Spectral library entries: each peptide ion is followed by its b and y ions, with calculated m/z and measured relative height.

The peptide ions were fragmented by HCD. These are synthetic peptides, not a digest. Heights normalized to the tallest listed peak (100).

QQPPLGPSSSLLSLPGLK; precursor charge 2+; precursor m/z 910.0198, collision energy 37
147.113 = 11% y1
257.124 = 14% b2
260.197 = 9% y2
317.218 = 9% y3
354.177 = 7% b3
414.271 = 100% y4
527.355 = 9% y5
599.856 = 2% y12++
614.387 = 11% y6
628.366 = 1% y13++
727.471 = 6% y7
733.435 = 7% y15++
781.961 = 41% y16++
840.555 = 3% y8
927.587 = 3% y9
1014.619 = 3% y10
1101.651 = 1% y11
1198.704 = 8% y12
1255.726 = 11% y13
1368.810 = 3% y14
1465.862 = 4% y15
1562.915 = 7% y16

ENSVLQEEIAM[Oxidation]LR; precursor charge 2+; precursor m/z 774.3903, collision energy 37
175.119 = 80% y1
244.093 = 62% b2
288.203 = 32% y2
331.125 = 73% b3
430.193 = 8% b4
435.238 = 22% y3
506.276 = 50% y4
619.360 = 45% y5
748.402 = 50% y6
877.445 = 83% y7
1005.503 = 100% y8
1118.587 = 88% y9
1304.688 = 5% y11

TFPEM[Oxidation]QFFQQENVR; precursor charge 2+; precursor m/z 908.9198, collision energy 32
175.119 = 22% y1
249.123 = 10% b2
274.187 = 10% y2
346.176 = 1% b3
388.230 = 25% y3
517.273 = 25% y4
645.331 = 45% y5
671.814 = 7% y10++
736.335 = 2% y11++
773.390 = 60% y6
784.862 = 66% y12++
858.396 = 3% y13++
920.458 = 100% y7
1067.527 = 76% y8
1195.585 = 45% y9
1342.621 = 16% y10
1471.663 = 6% y11
1568.716 = 12% y12

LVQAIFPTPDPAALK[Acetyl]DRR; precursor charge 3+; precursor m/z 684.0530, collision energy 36
175.119 = 11% y1
213.160 = 6% b2
331.220 = 15% y2
341.218 = 13% b3
412.255 = 9% b4
484.785 = 100% y8++
590.825 = 11% y10++
641.349 = 3% y11++
689.875 = 32% y12++
763.410 = 26% y13++
819.952 = 12% y14++
855.470 = 9% y15++
860.469 = 2% b16++
968.564 = 13% y8

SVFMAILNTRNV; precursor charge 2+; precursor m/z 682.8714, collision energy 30
118.086 = 2% y1
187.108 = 40% b2
232.129 = 7% y2
334.176 = 64% b3
388.230 = 9% y3
465.217 = 12% b4
489.278 = 20% y4
536.254 = 27% b5
603.321 = 63% y5
649.338 = 7% b6
716.405 = 100% y6
829.489 = 78% y7
900.526 = 94% y8
1031.567 = 43% y9
1133.614 = 5% b10
1178.635 = 28% y10

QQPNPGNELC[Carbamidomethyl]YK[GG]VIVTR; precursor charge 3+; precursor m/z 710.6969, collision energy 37
175.119 = 33% y1
257.124 = 35% b2
276.167 = 35% y2
354.177 = 5% b3
375.235 = 63% y3
415.266 = 3% y6++
468.220 = 5% b4
488.319 = 84% y4
496.798 = 4% y7++
576.813 = 6% y8++
587.388 = 99% y5
622.294 = 3% b6
633.355 = 2% y9++
697.877 = 3% y10++
754.898 = 3% y11++
783.409 = 4% y12++
829.525 = 58% y6
831.935 = 43% y13++
865.380 = 5% b8
992.589 = 67% y7
1152.619 = 100% y8
1265.703 = 39% y9
1394.746 = 16% y10
1508.789 = 8% y11
1565.810 = 9% y12
1662.863 = 17% y13

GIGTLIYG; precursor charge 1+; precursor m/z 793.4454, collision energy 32
171.113 = 24% b2
228.134 = 14% b3
239.103 = 36% y2
329.182 = 100% b4
352.187 = 7% y3
442.266 = 97% b5
555.350 = 15% b6

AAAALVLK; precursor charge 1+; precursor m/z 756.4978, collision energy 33
143.081 = 4% b2
147.113 = 12% y1
214.119 = 27% b3
260.197 = 18% y2
285.156 = 73% b4
359.265 = 26% y3
398.240 = 100% b5
472.349 = 13% y4
497.308 = 52% b6
543.386 = 8% y5
610.392 = 7% b7
614.424 = 6% y6

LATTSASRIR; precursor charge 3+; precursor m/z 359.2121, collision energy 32
175.119 = 65% y1
185.128 = 17% b2
288.203 = 9% y2
301.690 = 6% y5++
345.206 = 25% y6++
387.224 = 7% b4
395.730 = 46% y7++
446.254 = 100% y8++
481.773 = 87% y9++
531.336 = 5% y4
602.373 = 9% y5
689.405 = 24% y6
790.453 = 12% y7

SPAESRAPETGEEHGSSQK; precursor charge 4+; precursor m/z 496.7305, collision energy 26
147.113 = 2% y1
185.092 = 13% b2
256.129 = 4% b3
322.162 = 4% y6++
350.175 = 1% b7++
385.172 = 2% b4
386.683 = 5% y7++
429.193 = 2% y12+++
449.235 = 1% y4
451.204 = 1% y8++
479.715 = 1% y9++
493.555 = 3% b14+++
504.906 = 1% y14+++
506.257 = 6% y5
512.562 = 1% b15+++
530.239 = 4% y10++
533.917 = 17% y15+++
576.931 = 26% y16+++
600.610 = 100% y17+++
606.778 = 2% b12++
632.961 = 13% y18+++
643.286 = 3% y12++
671.299 = 1% b13++
772.358 = 1% y7

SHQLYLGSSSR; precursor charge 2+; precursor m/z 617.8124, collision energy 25
175.119 = 1% y1
225.098 = 94% b2
349.183 = 3% y3
353.157 = 40% b3
436.215 = 4% y4
466.241 = 25% b4
493.237 = 26% y5
505.767 = 3% y9++
574.296 = 24% y10++
606.321 = 27% y6
629.304 = 16% b5
742.388 = 13% b6
769.384 = 47% y7
799.410 = 3% b7
882.468 = 55% y8
886.442 = 1% b8
1010.527 = 100% y9

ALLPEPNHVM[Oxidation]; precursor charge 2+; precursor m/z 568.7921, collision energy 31
166.053 = 9% y1
185.128 = 77% b2
402.181 = 11% y3
420.189 = 57% y7++
476.731 = 13% y8++
613.276 = 100% y5
742.319 = 9% y6
839.372 = 100% y7
952.456 = 6% y8